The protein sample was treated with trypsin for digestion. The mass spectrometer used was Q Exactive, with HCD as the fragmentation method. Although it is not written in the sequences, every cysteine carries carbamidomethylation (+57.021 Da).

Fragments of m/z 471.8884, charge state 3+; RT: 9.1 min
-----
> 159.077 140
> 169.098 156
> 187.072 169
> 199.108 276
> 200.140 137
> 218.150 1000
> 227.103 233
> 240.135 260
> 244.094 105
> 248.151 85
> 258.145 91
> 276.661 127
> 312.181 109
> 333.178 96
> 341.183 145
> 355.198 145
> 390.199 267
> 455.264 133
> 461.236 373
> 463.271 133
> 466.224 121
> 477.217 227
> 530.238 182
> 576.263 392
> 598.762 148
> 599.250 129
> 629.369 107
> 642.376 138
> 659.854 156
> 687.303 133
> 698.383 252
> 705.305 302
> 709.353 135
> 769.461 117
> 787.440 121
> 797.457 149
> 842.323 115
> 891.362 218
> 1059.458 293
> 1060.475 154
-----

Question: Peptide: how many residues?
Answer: Peptide length = 14 residues.

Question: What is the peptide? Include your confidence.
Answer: PEKPAGEEDAGDAK
Probability: 99%

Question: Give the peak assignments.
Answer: 159.077 = int(GE-28), 169.098 = b3-18^2, 187.072 = int(GE), 199.108 = a2, 200.140 = y2-18, 218.150 = y2, 227.103 = b2, 240.135 = int(EK-18), 244.094 = int(DAG), 258.145 = int(EK), 333.178 = y3, 355.198 = b3, 390.199 = y4, 461.236 = y5, 477.217 = b9^2, 530.238 = y11^2, 576.263 = y6, 598.762 = b12^2, 687.303 = y7-18, 705.305 = y7, 709.353 = b7, 891.362 = y9, 1059.458 = y11